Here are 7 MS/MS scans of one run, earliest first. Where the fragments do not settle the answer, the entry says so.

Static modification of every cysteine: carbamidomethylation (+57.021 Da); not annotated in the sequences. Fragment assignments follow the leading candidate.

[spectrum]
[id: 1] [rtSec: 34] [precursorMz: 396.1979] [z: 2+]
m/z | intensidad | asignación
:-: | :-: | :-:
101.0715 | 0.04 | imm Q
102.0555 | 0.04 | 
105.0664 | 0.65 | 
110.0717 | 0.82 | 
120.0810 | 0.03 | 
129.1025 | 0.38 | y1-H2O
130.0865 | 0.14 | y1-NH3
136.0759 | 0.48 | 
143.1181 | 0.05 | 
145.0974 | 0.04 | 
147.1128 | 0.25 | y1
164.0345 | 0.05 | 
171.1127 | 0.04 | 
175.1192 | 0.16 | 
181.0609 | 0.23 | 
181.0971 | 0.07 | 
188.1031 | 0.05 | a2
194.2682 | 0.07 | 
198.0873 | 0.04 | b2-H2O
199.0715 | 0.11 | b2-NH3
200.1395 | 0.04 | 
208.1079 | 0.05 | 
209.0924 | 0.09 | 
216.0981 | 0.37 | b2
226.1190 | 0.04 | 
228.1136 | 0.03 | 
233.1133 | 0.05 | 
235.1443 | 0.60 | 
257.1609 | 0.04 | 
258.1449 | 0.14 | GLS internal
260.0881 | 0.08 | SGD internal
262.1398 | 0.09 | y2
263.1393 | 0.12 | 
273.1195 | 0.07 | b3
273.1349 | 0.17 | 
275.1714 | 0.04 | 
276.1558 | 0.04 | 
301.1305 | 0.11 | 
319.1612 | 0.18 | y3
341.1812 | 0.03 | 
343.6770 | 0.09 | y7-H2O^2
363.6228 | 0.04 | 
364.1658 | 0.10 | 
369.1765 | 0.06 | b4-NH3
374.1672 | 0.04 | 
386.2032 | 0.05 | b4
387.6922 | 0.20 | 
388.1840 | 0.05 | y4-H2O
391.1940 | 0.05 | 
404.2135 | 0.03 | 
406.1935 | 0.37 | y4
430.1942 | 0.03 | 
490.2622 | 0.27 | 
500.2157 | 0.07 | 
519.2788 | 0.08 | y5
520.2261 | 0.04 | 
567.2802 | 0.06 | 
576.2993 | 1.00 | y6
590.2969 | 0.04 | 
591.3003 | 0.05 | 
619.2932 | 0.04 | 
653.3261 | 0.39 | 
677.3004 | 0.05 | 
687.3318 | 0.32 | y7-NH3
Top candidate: SQGLSGDK 99%
Precursor mass error: -1.1 ppm
Cleavages seen: 6 of 7
Neutral mass: 790.381 Da

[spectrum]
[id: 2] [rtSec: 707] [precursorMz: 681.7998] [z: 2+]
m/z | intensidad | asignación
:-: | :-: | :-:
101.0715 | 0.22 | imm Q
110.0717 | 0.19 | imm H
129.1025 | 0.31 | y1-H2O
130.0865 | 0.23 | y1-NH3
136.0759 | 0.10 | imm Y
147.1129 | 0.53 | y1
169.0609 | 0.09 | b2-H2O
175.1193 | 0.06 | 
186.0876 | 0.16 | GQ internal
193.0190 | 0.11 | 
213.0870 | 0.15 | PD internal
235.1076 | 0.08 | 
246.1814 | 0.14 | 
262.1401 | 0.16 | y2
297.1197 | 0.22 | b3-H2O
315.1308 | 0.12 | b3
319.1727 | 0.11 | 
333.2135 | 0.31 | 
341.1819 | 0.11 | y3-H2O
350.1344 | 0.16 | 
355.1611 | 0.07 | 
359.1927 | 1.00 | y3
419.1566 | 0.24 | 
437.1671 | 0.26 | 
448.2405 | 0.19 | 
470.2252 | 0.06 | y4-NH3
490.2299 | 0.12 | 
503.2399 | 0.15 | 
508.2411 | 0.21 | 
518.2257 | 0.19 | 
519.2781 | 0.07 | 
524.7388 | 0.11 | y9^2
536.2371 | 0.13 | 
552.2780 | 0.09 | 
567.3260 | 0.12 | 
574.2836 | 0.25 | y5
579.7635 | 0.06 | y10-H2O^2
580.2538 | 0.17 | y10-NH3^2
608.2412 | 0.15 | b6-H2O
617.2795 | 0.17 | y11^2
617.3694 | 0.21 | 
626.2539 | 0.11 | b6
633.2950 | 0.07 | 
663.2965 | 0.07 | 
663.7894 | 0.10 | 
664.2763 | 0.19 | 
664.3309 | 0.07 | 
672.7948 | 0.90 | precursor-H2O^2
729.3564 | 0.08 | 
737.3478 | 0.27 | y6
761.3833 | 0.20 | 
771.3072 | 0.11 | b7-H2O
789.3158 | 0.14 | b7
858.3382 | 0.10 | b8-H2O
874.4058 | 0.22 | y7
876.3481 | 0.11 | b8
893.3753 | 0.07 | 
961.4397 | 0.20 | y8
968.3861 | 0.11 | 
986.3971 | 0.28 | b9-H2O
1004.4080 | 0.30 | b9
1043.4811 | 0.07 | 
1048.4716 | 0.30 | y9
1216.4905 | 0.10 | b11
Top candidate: Q[Deamidated]GQSSHYSQPDK 90%; QGQ[Deamidated]SSHYSQPDK 10%
Precursor mass error: +0.2 ppm
Cleavages seen: 10 of 11
Neutral mass: 1361.585 Da

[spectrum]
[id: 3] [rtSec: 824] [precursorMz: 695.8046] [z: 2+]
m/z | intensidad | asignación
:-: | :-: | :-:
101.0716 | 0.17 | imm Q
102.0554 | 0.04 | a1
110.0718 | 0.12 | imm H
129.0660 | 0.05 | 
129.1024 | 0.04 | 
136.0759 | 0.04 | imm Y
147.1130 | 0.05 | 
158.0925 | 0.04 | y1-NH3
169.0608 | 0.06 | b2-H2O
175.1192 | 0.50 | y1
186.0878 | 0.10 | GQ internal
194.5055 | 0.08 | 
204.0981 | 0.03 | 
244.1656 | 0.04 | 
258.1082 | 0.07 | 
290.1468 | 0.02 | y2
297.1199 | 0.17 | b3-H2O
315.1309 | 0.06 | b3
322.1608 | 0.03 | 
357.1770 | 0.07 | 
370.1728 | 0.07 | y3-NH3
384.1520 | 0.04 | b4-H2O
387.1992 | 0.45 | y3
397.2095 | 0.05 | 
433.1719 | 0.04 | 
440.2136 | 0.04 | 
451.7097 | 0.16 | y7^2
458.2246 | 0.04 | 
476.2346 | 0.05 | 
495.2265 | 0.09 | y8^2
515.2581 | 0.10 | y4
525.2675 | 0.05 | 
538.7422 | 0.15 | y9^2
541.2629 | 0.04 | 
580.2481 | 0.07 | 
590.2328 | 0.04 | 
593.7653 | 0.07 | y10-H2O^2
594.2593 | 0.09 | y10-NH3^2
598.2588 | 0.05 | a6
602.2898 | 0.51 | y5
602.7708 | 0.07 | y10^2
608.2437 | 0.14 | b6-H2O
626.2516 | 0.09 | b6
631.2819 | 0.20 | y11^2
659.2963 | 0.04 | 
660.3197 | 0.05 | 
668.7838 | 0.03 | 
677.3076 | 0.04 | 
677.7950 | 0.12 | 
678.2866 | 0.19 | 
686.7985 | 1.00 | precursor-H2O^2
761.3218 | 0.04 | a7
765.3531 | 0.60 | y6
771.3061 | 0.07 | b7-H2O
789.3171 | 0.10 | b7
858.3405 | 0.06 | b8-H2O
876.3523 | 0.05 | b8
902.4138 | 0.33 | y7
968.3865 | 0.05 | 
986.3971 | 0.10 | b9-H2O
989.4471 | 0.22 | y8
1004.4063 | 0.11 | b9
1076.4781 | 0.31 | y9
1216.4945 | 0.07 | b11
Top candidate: Q[Deamidated]GQSSHYSQPDR 99%
Precursor mass error: +2.7 ppm
Cleavages seen: 11 of 11
Neutral mass: 1389.595 Da

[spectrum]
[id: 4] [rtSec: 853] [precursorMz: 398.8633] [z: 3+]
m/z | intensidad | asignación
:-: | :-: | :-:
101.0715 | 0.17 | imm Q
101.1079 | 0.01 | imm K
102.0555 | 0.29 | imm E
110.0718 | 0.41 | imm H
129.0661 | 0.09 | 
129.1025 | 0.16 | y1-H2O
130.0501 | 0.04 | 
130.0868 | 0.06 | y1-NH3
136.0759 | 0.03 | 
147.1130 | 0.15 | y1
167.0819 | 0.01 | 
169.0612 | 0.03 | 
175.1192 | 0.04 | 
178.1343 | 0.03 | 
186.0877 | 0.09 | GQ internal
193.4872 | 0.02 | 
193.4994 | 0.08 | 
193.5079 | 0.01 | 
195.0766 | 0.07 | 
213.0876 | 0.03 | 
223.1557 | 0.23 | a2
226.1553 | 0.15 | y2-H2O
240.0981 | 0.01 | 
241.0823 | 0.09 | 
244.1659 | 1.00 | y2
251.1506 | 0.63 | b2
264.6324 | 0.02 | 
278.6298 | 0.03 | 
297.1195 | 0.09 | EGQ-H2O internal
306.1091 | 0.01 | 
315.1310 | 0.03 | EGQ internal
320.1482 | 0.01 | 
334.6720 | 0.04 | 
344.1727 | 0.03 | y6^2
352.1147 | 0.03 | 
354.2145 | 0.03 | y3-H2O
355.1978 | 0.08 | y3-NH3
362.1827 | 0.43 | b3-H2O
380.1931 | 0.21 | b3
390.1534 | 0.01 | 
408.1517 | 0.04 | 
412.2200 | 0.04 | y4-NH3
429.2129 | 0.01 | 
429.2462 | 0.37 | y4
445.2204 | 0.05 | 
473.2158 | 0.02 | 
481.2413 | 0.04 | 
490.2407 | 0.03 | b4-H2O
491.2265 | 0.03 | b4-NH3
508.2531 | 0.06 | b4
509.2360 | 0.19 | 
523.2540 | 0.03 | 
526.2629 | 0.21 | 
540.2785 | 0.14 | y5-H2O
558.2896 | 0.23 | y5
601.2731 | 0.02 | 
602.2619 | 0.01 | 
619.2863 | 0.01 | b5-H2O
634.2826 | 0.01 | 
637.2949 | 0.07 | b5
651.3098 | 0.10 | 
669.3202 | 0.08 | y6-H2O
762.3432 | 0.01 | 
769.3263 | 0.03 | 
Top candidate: HLEQQ[Deamidated]EGQPK 65%; HLEQ[Deamidated]QEGQPK 35%
Neutral mass: 1193.568 Da

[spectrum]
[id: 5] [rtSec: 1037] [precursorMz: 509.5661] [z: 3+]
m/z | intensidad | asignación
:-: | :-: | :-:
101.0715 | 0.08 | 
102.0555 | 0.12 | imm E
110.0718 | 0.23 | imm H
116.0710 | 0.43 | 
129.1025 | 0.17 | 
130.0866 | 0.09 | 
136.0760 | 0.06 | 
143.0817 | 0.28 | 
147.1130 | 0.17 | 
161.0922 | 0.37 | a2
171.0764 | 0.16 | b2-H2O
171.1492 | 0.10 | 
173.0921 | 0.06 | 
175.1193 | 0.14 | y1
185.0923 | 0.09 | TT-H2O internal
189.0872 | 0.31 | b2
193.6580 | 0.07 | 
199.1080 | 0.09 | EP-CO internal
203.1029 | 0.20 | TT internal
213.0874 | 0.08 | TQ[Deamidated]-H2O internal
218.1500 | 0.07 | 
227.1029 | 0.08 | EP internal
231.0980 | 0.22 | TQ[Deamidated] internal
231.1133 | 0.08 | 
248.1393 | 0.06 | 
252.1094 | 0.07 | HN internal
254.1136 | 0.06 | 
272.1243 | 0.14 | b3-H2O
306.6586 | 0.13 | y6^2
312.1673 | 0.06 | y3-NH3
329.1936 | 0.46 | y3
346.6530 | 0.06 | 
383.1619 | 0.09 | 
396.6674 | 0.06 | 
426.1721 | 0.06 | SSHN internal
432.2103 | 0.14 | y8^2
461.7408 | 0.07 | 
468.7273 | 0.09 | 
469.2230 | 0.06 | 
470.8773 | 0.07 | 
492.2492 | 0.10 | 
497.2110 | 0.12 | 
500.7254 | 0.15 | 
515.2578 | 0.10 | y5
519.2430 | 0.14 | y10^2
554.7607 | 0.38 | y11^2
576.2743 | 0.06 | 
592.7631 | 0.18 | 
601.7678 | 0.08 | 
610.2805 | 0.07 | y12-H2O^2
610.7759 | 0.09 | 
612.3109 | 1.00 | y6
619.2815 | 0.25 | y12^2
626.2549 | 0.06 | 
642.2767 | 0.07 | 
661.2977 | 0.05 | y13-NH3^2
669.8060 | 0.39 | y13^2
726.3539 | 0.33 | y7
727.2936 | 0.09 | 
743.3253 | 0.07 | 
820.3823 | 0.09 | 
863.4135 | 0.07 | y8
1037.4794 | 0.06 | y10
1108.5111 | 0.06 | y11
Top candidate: STTQ[Deamidated]ASSHNPGEPGR 99%
Precursor mass error: +0.5 ppm
Cleavages seen: 10 of 14
Neutral mass: 1525.676 Da

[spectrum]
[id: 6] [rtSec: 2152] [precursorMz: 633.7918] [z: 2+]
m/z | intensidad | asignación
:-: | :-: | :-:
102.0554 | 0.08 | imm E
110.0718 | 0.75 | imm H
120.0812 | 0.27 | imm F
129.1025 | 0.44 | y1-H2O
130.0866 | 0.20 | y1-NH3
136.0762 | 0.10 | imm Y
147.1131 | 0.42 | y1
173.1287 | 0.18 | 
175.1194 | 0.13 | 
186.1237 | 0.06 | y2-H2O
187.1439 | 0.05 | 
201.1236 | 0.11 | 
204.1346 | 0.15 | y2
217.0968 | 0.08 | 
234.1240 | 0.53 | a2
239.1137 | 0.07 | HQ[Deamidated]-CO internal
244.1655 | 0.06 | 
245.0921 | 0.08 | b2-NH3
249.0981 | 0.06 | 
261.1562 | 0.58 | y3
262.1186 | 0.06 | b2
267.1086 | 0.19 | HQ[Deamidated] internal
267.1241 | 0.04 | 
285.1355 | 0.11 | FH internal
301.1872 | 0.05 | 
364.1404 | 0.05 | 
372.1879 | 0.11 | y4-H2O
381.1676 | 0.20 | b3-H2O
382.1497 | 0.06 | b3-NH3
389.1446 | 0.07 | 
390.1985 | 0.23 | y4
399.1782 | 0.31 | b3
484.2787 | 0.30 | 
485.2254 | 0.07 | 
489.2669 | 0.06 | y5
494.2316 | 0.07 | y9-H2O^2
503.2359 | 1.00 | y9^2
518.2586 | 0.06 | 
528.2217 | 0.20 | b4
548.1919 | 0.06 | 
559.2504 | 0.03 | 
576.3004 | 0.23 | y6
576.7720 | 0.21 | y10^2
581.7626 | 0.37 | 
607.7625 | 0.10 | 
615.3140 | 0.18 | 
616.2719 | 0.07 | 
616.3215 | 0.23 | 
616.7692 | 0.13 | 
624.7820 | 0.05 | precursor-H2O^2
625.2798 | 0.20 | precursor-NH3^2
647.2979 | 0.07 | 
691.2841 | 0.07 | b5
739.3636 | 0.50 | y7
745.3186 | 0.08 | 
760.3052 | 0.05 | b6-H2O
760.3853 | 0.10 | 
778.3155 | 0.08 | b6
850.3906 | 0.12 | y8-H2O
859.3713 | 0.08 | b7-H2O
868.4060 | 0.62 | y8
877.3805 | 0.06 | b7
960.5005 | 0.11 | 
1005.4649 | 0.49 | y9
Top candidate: NFHQ[Deamidated]YSVEGGK 99%
Precursor mass error: +1.1 ppm
Cleavages seen: 10 of 10
Neutral mass: 1265.569 Da

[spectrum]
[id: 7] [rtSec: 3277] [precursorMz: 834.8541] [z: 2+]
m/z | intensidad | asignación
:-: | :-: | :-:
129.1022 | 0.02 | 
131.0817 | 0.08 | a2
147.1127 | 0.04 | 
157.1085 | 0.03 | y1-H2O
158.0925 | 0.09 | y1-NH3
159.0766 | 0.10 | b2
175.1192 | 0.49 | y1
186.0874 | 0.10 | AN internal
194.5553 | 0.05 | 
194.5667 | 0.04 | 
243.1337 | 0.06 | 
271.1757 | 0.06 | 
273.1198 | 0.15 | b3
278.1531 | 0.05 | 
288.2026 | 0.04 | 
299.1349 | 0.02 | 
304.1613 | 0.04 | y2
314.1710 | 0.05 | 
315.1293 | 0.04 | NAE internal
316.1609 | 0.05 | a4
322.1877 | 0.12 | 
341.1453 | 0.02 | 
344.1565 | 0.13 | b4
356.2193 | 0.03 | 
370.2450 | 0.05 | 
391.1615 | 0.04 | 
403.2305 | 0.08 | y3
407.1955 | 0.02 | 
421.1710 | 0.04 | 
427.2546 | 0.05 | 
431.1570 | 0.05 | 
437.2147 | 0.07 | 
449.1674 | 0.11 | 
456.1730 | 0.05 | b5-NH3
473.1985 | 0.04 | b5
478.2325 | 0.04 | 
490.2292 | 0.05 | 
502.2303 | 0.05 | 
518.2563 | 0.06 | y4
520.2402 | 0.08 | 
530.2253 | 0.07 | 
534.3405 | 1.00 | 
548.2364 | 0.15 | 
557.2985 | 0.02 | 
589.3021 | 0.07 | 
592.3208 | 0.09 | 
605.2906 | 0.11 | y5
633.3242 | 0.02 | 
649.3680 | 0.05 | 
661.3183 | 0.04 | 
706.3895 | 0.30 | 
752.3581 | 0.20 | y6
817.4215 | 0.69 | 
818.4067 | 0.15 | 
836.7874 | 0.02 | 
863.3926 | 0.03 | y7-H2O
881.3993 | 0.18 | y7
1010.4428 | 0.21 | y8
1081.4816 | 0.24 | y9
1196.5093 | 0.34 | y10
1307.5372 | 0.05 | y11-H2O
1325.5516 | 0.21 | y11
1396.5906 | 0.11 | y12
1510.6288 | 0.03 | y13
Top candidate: SANAEDAQ[Deamidated]EFSDVER 99%
Precursor mass error: +1.5 ppm
Cleavages seen: 13 of 14
Neutral mass: 1667.694 Da

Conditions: Organism of origin: Homo sapiens. Sample details: material: saliva; clinical group: healthy; fraction: 1. The proteins had been digested by trypsin. Spectra were acquired by HCD fragmentation.